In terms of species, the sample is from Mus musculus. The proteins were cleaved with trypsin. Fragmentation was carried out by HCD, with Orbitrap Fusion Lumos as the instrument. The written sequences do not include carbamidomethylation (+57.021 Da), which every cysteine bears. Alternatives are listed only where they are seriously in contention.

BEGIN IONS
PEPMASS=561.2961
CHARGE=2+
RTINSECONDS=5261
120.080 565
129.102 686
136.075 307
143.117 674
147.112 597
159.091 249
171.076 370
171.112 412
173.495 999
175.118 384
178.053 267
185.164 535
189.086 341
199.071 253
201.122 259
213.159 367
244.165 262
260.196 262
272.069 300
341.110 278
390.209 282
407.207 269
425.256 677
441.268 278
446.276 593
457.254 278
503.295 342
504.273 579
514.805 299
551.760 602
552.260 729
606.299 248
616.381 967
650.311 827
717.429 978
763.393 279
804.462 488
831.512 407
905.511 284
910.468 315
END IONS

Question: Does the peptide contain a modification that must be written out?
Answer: No, nothing to report.

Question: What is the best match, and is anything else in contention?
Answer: ESTSTGIWLK
Confidence in the match: high

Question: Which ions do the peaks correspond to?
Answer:
y1-H2O	129.102
y1	147.112
Imm-W	159.091
a2	189.086
b2-H2O	199.071
y2	260.196
y3	446.276
y5	616.381
y6	717.429
y7	804.462
y8	905.511

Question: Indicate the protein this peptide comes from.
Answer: Macrophage colony-stimulating factor 1 receptor (Csf1r, P09581), residues 185 to 194.

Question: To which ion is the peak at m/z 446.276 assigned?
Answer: What appears at m/z 446.276 is y3, namely the last 3 residues (WLK), charge 1+.

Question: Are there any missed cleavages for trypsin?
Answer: The peptide contains none.

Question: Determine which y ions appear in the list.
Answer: y1, y2, y3, y5, y6, y7 and y8.